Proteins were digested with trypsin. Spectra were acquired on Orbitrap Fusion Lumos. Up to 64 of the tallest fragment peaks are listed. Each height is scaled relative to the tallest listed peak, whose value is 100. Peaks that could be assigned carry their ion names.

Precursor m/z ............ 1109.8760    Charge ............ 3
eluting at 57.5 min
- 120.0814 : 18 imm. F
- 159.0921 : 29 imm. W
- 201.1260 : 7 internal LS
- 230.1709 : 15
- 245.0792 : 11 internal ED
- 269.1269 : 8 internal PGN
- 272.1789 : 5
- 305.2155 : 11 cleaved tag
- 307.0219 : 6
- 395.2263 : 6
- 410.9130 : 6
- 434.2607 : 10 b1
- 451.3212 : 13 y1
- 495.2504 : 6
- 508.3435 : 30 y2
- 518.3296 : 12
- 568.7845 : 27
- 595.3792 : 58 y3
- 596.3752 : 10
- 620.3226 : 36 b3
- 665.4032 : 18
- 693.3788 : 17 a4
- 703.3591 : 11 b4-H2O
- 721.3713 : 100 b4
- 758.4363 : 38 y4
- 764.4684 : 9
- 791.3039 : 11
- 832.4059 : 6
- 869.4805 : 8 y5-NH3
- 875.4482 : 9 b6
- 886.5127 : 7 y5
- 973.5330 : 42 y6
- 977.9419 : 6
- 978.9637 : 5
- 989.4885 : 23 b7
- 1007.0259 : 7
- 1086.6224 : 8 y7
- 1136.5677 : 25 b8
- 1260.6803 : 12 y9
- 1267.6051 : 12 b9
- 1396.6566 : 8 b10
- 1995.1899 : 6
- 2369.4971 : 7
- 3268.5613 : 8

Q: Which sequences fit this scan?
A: [TMTpro]-EGETPGNFMEDEQWLSSISQYSGK[TMTpro]
Confidence: 99%

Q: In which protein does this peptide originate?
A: Testican-2 (Spock2, Q9ER58), residues 31 to 54.

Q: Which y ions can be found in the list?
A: y1, y2, y3, y4, y5, y6, y7 and y9.